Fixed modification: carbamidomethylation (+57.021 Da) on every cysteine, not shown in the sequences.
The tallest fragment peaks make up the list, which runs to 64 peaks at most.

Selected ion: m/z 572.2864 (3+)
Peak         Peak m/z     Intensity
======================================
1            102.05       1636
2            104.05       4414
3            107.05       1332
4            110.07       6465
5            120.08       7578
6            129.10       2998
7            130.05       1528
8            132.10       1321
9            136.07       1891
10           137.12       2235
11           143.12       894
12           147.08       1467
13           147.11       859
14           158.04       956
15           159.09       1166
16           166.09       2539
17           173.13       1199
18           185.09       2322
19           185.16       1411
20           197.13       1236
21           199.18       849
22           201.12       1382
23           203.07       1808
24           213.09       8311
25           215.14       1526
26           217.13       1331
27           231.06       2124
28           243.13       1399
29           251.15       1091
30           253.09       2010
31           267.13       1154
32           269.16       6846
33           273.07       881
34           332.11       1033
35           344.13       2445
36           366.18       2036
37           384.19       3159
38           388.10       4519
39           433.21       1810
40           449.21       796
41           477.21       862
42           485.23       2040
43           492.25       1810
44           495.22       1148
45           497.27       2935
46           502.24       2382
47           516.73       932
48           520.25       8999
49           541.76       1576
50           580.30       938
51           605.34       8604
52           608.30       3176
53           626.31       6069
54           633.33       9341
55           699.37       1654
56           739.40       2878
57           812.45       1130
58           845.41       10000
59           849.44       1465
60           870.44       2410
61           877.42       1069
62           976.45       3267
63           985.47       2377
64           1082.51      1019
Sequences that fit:
1. RFESIPDMLELDHL [firm, 99%]
PTMs: none
Precursor error: -1.3 ppm
Protein: UTP--glucose-1-phosphate uridylyltransferase (UGP2, Q16851)
Measured neutral mass: 1713.837 Da
Order not fixed by the main ion series: R1-E3
Labelled peaks: y1 at 132.10; y2 at 269.16; y3 at 384.19; y4 at 497.27; y5 at 626.31; y6 at 739.40; y7 at 870.44; y8 at 985.47; y9 at 1082.51; y9 2+ at 541.76; b3 at 433.21; b4 at 520.25; b5 at 633.33; b7 at 845.41; b8 at 976.45; y2-H2O at 251.15; y3-H2O at 366.18; y5-H2O at 608.30; b4-H2O at 502.24; a4 at 492.25; a5 at 605.34; internal-SI-CO at 173.13; internal-PD-CO at 185.09; internal-SI at 201.12; internal-PD at 213.09; internal-LE-CO at 215.14; internal-LE at 243.13; internal-DH at 253.09; internal-PDM at 344.13; internal-ELDH at 495.22; immonium E at 102.05; immonium M at 104.05; immonium H at 110.07; immonium F at 120.08

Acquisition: Sample species: Homo sapiens. Sample conditions: material: cell lysate; method: SILAC, Q Exactive; silac pair: MCF-10A vs MCF-7. Acquired with HCD fragmentation.